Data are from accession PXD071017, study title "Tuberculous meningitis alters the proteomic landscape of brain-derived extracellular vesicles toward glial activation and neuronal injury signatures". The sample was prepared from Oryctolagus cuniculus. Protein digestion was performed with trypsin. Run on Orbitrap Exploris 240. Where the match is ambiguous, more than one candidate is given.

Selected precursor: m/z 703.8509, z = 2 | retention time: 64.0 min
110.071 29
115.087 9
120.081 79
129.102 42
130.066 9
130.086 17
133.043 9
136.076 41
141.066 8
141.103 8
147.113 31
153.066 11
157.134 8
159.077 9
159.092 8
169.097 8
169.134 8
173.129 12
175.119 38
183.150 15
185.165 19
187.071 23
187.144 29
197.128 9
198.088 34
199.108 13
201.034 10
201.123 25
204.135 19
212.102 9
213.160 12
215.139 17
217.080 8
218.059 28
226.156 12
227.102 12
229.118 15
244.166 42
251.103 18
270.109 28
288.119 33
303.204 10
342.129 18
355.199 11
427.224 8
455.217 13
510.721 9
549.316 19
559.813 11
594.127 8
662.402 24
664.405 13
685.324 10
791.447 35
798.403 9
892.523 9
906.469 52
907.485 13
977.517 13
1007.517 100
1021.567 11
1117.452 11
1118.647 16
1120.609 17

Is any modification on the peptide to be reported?
Affirmative: carbamidomethylation on C2.

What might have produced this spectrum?
GC(cam)APEDIFTLVGK
Conf.: 99%
Could also be: nothing close

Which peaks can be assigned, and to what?
120.081: imm F, 129.102: y1-H2O, 130.086: y1-NH3, 133.043: imm C(cam), 147.113: y1, 204.135: y2, 218.059: b2, 303.204: y3, 559.813: y10^2+, 664.405: y6, 892.523: y8, 1021.567: y9

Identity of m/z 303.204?
The peak at m/z 303.204 belongs to y3, i.e. the last 3 residues (VGK), charge 1+.

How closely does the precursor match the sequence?
Theoretical m/z = 703.8529, thus error = -2.8 ppm.

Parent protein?
N-acetylneuraminate-9-phosphate synthase (NANS, G1TLY5), residues 385 to 397.